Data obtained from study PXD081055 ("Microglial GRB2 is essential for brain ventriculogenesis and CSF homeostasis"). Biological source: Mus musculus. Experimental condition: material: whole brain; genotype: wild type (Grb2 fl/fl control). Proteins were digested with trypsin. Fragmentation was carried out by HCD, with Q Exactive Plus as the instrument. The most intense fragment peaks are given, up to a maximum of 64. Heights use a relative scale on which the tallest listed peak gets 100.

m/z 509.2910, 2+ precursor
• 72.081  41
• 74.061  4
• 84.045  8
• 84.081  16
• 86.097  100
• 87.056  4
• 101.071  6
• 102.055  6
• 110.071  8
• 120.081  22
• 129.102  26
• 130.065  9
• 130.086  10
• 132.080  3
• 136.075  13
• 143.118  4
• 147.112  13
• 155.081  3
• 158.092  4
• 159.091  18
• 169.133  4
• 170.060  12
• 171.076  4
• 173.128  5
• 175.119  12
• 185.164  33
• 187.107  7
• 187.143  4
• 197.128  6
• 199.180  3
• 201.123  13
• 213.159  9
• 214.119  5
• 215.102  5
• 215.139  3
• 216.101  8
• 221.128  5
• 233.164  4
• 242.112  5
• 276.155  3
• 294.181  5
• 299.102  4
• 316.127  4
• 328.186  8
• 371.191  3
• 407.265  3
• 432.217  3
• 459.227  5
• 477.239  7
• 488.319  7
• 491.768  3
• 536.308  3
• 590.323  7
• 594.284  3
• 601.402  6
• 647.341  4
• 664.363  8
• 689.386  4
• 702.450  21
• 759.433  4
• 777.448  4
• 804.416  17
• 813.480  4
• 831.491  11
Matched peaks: imm V at 72.081, imm T at 74.061, imm E-H2O at 84.045, imm L/I at 86.097, imm E at 102.055, y1-NH3 at 158.092, imm W at 159.091, y1 at 175.119, b2 at 316.127, y4 at 488.319, y5 at 601.402, y6 at 702.450, y7-H2O at 813.480, y7 at 831.491
Shortlist:
- WETLLTVR (confidence 99%)
Mods: none | Precursor mass error: +1.9 ppm | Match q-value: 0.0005 | From protein: Protein Aster-B (Gramd1b, Q80TI0) | Location: 145-152 | Taxon: Mus musculus | Observed mass: 1016.567 Da